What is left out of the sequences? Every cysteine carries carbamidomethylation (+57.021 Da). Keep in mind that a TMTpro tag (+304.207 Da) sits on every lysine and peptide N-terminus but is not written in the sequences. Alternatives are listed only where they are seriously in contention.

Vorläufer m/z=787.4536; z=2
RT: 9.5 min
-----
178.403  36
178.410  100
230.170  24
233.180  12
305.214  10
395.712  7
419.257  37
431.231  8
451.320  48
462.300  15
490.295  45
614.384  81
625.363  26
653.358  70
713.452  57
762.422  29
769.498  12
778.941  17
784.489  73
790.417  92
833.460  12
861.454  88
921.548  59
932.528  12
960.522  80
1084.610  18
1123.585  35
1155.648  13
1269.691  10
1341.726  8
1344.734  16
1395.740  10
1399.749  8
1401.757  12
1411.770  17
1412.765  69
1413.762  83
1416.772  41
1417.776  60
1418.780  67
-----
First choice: NAYHAVYK
Match confidence: firm, 99%
Intensity explained: 61%
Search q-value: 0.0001
Species: Homo sapiens
Neutral mass: 1572.893 Da
Annotation: 305.214 -> cleaved tag; 395.712 -> b4++; 419.257 -> b1; 431.231 -> b5++; 451.320 -> y1; 462.300 -> a2; 490.295 -> b2; 614.384 -> y2; 625.363 -> a3; 653.358 -> b3; 713.452 -> y3; 762.422 -> a4; 778.941 -> parent-NH3++; 784.489 -> y4; 790.417 -> b4; 833.460 -> a5; 861.454 -> b5; 921.548 -> y5; 932.528 -> a6; 960.522 -> b6; 1084.610 -> y6; 1123.585 -> b7; 1155.648 -> y7

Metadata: Taxonomy: Homo sapiens. Enzyme used for proteolysis: trypsin. Instrument used: Orbitrap Fusion Lumos. Fragmentation used: HCD.